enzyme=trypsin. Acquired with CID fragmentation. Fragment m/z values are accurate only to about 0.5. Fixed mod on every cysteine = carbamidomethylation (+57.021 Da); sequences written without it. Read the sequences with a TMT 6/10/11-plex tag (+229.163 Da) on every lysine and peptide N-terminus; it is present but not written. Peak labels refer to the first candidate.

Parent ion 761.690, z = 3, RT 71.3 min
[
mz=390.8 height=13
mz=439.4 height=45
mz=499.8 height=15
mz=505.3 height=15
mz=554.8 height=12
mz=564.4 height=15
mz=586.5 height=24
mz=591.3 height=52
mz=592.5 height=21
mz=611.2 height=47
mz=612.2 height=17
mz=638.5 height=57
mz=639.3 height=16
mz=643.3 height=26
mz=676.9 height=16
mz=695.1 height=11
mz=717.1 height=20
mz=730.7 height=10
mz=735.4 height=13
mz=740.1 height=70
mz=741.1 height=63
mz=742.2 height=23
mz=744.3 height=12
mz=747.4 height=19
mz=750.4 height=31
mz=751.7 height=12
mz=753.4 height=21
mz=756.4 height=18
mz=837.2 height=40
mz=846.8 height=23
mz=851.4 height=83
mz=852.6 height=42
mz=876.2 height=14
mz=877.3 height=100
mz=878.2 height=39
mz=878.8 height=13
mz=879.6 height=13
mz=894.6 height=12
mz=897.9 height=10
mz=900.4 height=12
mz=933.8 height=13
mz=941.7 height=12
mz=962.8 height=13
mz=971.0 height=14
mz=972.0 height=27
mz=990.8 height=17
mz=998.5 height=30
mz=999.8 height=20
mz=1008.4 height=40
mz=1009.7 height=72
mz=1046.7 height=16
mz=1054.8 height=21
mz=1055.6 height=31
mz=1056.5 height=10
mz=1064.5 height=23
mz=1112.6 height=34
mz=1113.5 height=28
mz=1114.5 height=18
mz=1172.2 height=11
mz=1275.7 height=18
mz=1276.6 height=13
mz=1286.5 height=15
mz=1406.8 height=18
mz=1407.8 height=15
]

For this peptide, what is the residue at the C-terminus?
Arginine, R.

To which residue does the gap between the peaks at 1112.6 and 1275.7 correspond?
A gap of 163.1 fits tyrosine (Y), residue mass 163.1.

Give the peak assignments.
611.2 = y4 | 740.1 = y5 | 877.3 = y6 | 1008.4 = y7 | 586.5 = y8(2+) | 643.3 = y9(2+) | 846.8 = y12(2+) | 897.9 = y13(2+) | 971.0 = y14(2+) | 591.3 = b3 | 851.4 = b5 | 998.5 = b6 | 1112.6 = b7 | 1275.7 = b8 | 638.5 = b8(2+) | 837.2 = b11(2+) | 1054.8 = b14(2+) | 612.2 = y4 13C | 878.2 = y6 13C | 1113.5 = b7 13C | 1276.6 = b8 13C

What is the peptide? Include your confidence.
IFTPYFNYMHECFER
Certainty: 99%
Not ruled out: none found

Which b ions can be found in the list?
b3, b5, b6, b7, b8, b11 and b14.

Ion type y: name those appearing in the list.
y4, y5, y6, y7, y8, y9, y12, y13 and y14.